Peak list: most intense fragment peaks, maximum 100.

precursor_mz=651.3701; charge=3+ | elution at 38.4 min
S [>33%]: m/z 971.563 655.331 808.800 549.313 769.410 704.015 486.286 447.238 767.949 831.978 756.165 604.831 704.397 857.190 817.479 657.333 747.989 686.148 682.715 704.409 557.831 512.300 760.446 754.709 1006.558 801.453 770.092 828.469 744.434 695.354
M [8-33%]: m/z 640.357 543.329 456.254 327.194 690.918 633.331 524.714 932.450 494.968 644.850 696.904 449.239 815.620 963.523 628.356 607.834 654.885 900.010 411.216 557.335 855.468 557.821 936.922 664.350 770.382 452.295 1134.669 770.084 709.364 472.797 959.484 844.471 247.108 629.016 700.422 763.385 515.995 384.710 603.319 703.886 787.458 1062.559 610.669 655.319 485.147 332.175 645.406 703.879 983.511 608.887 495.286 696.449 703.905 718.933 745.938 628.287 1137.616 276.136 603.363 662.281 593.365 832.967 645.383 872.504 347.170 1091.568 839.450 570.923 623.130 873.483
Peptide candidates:
  AAFQKVVAGVAAALAHKYH [0.99]
Mods: none
Formula: C91H142N26O22
Precursor error: +4.7 ppm
Intensity explained: 24%
Cleavages seen: 13 of 18
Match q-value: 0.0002
Protein's organism: Mus musculus
Order not fixed by the main ion series: A1-F3, A15-H16, Y18-H19
Ion assignments: int AFQ = 347.170 | y6^2+ = 384.710 | y3 = 447.238 | b10^2+ = 486.286 | b12^2+ = 557.335 | y12^2+ = 604.831 | b6-NH3 = 628.356 | b6 = 645.383 | y5 = 655.331 | y14^2+ = 703.905 | b7 = 744.434 | y15^2+ = 767.949 | b17^2+ = 817.479 | y16^2+ = 831.978 | y7 = 839.450 | b9-NH3 = 855.468 | b9 = 872.504 | b10 = 971.563 | y11 = 1137.616

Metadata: Sampled organism(s): Mus musculus. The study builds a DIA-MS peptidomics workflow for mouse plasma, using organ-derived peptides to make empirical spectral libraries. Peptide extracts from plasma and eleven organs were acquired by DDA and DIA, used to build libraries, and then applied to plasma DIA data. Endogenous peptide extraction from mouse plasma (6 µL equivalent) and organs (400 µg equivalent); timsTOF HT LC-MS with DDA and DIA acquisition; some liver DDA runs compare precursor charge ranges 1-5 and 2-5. The sample: material: liver; extract: endogenous peptide extract. Take into account that no protease digestion was applied to these peptides. Instrument of acquisition: timsTOF HT.